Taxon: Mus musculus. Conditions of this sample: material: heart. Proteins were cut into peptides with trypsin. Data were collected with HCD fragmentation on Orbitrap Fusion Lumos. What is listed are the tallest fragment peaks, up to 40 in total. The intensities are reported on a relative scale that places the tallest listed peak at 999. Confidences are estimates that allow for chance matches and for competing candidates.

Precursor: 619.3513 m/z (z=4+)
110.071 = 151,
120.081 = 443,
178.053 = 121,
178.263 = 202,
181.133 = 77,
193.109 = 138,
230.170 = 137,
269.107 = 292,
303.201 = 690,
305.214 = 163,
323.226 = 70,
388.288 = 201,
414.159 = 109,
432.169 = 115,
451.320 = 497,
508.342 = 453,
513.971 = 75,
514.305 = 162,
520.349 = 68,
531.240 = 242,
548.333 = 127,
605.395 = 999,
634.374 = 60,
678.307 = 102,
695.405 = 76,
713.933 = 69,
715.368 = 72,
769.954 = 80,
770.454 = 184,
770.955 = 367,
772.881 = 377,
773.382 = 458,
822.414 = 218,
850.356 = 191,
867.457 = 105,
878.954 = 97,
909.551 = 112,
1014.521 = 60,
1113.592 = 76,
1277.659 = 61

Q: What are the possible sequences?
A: HMYVFGDFK[+304.2071]DVLIPGK[+304.2071] (confidence 0.99)

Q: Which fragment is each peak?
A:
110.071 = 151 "Imm-H",
120.081 = 443 "Imm-F",
178.053 = 121 "unknown",
178.263 = 202 "unknown",
181.133 = 77 "unknown",
193.109 = 138 "unknown",
230.170 = 137 "unknown",
269.107 = 292 "b2",
303.201 = 690 "y3++",
305.214 = 163 "cleaved tag",
323.226 = 70 "unknown",
388.288 = 201 "unknown",
414.159 = 109 "b3-H2O",
432.169 = 115 "b3",
451.320 = 497 "y1",
508.342 = 453 "y2",
513.971 = 75 "unknown",
514.305 = 162 "unknown",
520.349 = 68 "unknown",
531.240 = 242 "b4",
548.333 = 127 "internal K[+304.2071]D",
605.395 = 999 "y3",
634.374 = 60 "unknown",
678.307 = 102 "b5",
695.405 = 76 "internal DFK[+304.2071]",
713.933 = 69 "unknown",
715.368 = 72 "b9++",
769.954 = 80 "unknown",
770.454 = 184 "unknown",
770.955 = 367 "unknown",
772.881 = 377 "b10++",
773.382 = 458 "b10++ isotope",
822.414 = 218 "b11++",
850.356 = 191 "b7",
867.457 = 105 "unknown",
878.954 = 97 "b12++",
909.551 = 112 "unknown",
1014.521 = 60 "unknown",
1113.592 = 76 "unknown",
1277.659 = 61 "unknown"